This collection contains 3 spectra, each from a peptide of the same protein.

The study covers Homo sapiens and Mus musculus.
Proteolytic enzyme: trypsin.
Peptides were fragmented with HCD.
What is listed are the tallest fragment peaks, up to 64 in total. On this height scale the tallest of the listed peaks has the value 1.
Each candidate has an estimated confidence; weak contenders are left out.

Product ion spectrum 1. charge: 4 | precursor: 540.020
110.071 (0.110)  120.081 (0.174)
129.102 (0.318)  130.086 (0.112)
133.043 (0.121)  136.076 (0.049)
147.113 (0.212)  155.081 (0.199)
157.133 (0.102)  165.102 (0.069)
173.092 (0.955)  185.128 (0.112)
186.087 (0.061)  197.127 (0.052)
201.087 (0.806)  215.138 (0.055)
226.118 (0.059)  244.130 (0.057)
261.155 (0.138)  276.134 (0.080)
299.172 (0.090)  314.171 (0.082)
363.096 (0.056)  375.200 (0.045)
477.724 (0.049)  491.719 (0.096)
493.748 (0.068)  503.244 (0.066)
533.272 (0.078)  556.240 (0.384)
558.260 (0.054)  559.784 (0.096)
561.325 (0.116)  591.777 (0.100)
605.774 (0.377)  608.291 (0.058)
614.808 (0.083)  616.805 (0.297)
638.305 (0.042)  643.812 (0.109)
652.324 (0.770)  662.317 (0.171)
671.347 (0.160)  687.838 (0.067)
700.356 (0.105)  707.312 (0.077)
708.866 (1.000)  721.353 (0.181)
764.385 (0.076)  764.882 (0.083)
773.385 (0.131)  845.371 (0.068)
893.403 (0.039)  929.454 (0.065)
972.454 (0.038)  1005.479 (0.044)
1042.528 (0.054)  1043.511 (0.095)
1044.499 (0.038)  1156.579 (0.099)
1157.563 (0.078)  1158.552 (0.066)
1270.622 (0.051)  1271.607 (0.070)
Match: C(+57.02)YRDHLHEVLLC(+57.02)SDLVK (prob. 99%)
Annotation:
147.113 y1
561.325 y5
721.353 y6
845.371 b6
491.719 b7 2+
556.240 b8 2+
605.774 b9 2+
662.317 b10 2+
129.102 y1-H2O
130.086 y1-NH3
133.043 a1
363.096 internal C(+57.02)SD
110.071 H immonium
136.076 Y immonium

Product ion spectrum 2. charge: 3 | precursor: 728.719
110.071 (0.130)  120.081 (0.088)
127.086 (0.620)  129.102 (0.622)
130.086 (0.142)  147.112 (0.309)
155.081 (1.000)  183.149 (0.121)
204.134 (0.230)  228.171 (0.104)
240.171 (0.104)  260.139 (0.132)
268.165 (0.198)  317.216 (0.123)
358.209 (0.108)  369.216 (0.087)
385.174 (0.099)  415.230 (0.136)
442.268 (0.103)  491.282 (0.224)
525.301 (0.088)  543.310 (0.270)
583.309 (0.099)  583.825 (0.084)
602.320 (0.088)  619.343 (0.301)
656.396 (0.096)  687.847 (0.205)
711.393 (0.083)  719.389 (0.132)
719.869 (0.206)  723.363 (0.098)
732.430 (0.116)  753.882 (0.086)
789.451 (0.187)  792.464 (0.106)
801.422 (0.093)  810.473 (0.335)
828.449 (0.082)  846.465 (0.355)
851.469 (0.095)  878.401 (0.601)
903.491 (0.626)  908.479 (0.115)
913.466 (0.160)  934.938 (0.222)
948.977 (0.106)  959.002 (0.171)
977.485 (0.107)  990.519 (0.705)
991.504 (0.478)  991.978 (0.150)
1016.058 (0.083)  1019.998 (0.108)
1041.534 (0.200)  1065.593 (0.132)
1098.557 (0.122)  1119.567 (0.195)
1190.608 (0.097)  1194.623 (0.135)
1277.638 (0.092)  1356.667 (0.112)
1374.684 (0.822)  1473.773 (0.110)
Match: GPLTDVKVPSAESGGGLQSSAVK (prob. 99%)
Annotation:
147.112 y1
317.216 y3
491.282 y5
619.343 y6
732.430 y7
789.451 y8
846.465 y9
903.491 y10
990.519 y11
1119.567 y12
1190.608 y13
1277.638 y14
1374.684 y15
687.847 y15 2+
1473.773 y16
801.422 y17 2+
908.479 y19 2+
959.002 y20 2+
155.081 b2
268.165 b3
369.216 b4
583.309 b6
711.393 b7
810.473 b8
1065.593 b11
1194.623 b12
129.102 y1-H2O
130.086 y1-NH3
228.171 y2-H2O
602.320 y6-NH3
358.209 y7-NH3 2+
828.449 y9-H2O
415.230 y9-NH3 2+
1356.667 y15-H2O
792.464 b8-H2O
127.086 a2
240.171 a3
385.174 internal PSAE
442.268 internal DVKV

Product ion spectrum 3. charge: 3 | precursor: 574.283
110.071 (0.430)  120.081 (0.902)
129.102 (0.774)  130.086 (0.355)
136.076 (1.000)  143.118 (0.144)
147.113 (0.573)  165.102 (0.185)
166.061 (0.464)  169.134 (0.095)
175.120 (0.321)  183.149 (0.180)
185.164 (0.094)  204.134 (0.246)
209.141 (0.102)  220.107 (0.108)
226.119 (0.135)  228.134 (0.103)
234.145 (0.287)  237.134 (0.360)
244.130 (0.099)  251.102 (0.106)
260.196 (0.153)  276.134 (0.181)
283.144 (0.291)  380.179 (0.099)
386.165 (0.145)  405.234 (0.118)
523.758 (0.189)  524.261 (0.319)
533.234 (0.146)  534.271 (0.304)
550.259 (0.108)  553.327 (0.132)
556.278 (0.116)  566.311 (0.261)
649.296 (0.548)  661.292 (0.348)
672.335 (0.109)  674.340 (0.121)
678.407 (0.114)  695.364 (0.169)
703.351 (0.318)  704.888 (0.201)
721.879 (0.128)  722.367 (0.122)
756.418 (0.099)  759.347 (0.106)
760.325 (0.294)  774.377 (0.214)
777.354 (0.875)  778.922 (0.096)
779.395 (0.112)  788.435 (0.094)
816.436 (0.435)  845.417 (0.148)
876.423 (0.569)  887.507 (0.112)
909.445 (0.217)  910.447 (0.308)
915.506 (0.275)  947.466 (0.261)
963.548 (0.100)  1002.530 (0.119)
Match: FQQEQLAVQDEMVR (prob. 99%)
Annotation:
175.120 y1
534.271 y4
649.296 y5
777.354 y6
876.423 y7
947.466 y8
276.134 b2
533.234 b4
661.292 b5
774.377 b6
845.417 b7
759.347 y6-H2O
760.325 y6-NH3
380.179 y6-H2O 2+
386.165 internal QQE
120.081 F immonium

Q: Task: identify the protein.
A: MICOS complex subunit Mic25 (Chchd6, Q91VN4, Mus musculus).

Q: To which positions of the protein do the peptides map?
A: GPLTDVKVPSAESGGGLQSSAVK (100-122), FQQEQLAVQDEMVR (128-141), CYRDHLHEVLLCSDLVK (245-261).

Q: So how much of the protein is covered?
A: Together they cover 54 out of 273 residues (20%).